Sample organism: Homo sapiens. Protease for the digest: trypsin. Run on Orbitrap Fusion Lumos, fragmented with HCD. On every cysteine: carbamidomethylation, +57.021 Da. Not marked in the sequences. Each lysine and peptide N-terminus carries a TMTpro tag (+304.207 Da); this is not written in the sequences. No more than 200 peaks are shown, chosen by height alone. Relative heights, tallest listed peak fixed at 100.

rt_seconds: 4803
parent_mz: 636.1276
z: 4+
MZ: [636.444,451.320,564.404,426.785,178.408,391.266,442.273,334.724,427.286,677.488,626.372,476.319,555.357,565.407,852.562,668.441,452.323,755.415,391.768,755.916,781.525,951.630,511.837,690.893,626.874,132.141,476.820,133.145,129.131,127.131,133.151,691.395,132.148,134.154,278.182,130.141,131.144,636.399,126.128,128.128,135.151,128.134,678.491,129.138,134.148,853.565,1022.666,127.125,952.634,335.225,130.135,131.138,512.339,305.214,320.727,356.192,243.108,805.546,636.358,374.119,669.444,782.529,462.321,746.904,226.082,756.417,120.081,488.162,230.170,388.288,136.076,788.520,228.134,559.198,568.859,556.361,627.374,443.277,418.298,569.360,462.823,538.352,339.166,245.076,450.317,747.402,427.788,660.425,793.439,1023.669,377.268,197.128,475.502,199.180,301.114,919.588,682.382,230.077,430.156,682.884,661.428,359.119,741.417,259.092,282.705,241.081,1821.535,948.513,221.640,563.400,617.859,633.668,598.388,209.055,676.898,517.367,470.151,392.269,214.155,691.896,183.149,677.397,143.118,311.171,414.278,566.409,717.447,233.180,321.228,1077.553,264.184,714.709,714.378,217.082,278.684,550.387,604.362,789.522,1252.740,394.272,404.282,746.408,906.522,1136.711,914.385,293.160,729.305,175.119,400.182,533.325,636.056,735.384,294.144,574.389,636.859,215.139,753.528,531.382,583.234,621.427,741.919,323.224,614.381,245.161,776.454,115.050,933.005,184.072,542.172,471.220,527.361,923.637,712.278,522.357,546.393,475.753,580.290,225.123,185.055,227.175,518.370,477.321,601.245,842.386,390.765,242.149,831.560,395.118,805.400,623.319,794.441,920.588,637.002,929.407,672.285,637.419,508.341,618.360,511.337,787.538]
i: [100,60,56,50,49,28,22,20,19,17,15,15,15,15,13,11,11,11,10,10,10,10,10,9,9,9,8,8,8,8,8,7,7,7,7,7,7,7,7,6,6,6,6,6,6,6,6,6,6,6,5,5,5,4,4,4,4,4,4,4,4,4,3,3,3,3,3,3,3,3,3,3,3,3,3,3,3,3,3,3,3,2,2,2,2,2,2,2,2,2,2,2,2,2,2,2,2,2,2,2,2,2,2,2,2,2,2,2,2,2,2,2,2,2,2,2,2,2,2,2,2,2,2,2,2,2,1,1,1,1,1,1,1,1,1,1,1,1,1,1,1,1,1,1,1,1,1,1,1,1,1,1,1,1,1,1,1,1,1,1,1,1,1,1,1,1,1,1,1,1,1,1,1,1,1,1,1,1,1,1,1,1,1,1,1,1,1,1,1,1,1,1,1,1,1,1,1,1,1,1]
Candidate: HILLAVANDEELNQLLK
Estimated probability: 99%
Mods: only the fixed ones
Elemental formula: C102[13C]14H195N25[15N]4O33
Calculated mass: 2540.4823 Da
Neutral mass: 2540.481 Da
Order taken from the database: none
Annotated peaks:
126.128  tag reporter
127.125  tag reporter
127.131  tag reporter
128.128  tag reporter
128.134  tag reporter
129.131  tag reporter
129.138  tag reporter
130.135  tag reporter
130.141  tag reporter
131.138  tag reporter
131.144  tag reporter
132.141  tag reporter
132.148  tag reporter
133.145  tag reporter
133.151  tag reporter
134.148  tag reporter
134.154  tag reporter
135.151  tag reporter
199.180  internal IL-CO
214.155  internal QL-CO
217.082  internal DE-CO
221.640  b1++
227.175  internal IL
228.134  internal LN
230.077  internal ND
241.081  internal EE-H2O
242.149  internal QL
243.108  internal NQ
245.076  internal DE
259.092  internal EE
278.182  b2++
278.684  b2++ isotope
282.705  y2++
301.114  internal AND
305.214  tag ion
334.724  b3++
335.225  b3++ isotope
356.192  internal LNQ
359.119  internal NDE
374.119  internal DEE
391.266  b4++
391.768  b4++ isotope
392.269  b4++ 2nd isotope
400.182  internal VAND
414.278  a1+
426.785  b5++
427.286  b5++ isotope
427.788  b5++ 2nd isotope
430.156  internal ANDE
442.273  b1+
443.277  b1+ isotope
451.320  y1+
452.323  y1+ isotope
476.319  b6++
476.820  b6++ isotope
477.321  b6++ 2nd isotope
488.162  internal NDEE
511.837  b7++
512.339  b7++ isotope
527.361  a2+
546.393  y2-H2O+
555.357  b2+
556.361  b2+ isotope
564.404  y2+
565.407  y2+ isotope
566.409  y2+ 2nd isotope
568.859  b8++
569.360  b8++ isotope
617.859  b9-NH3++
618.360  b9-NH3++ isotope
626.372  b9++
626.874  b9++ isotope
627.374  b9++ 2nd isotope
668.441  b3+
669.444  b3+ isotope
677.488  y3+
678.491  y3+ isotope
682.382  b10-NH3++
682.884  b10-NH3++ isotope
690.893  b10++
691.395  b10++ isotope
691.896  b10++ 2nd isotope
746.408  b11-H2O++
746.904  b11-NH3++
747.402  b11-NH3++ isotope
753.528  a4+
755.415  b11++
755.916  b11++ isotope
756.417  b11++ 2nd isotope
781.525  b4+
782.529  b4+ isotope
787.538  y4-H2O+
788.520  y4-NH3+
789.522  y4-NH3+ isotope
805.546  y4+
852.562  b5+
853.565  b5+ isotope
919.588  y5+
920.588  y5+ isotope
923.637  a6+
933.005  b14++
951.630  b6+
952.634  b6+ isotope
1022.666  b7+
1023.669  b7+ isotope
1136.711  b8+